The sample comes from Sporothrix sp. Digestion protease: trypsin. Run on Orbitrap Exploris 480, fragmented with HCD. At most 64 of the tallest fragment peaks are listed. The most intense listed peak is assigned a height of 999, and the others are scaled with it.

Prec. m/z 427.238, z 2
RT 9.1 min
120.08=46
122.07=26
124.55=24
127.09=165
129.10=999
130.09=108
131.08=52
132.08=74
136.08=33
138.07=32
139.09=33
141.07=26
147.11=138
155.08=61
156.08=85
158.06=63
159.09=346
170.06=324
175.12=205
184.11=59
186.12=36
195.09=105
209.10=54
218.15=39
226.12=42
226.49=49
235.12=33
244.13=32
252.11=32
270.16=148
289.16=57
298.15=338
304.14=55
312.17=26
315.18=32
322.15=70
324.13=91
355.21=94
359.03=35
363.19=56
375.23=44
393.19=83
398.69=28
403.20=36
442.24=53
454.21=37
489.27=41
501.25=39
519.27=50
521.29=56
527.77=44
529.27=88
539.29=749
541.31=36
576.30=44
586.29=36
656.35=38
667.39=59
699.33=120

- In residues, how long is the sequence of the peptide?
  Residues: 7.

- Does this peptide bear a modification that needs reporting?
  No modification to report.

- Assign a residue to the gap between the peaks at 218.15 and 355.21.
  They sit 137.06 apart, and that matches histidine (H) (residue mass 137.06).

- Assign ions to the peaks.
  147.11 = y1 +K; 218.15 = y2 +A; 355.21 = y3 +H; 442.24 = y4 +S; 539.29 = y5 +P; 667.39 = y6 +K; 315.18 = b2 +WK; 129.10 = y1-H2O; 130.09 = y1-NH3; 521.29 = y5-H2O; 298.15 = b2-NH3; 304.14 = internal PSH-H2O; 322.15 = internal PSH; 393.19 = internal PSHA; 159.09 = imm(W)

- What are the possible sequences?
  WKPSHAK
Confidence: very strong

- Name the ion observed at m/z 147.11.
  Peak m/z 147.11 -> y1: the last residue (K), charge 1+.

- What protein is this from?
  Calnexin (SEUCBS140593_006970, A0ABP0C9B1, Sporothrix eucalyptigena), residues 64 to 70; number of other genes with the same peptide: 2.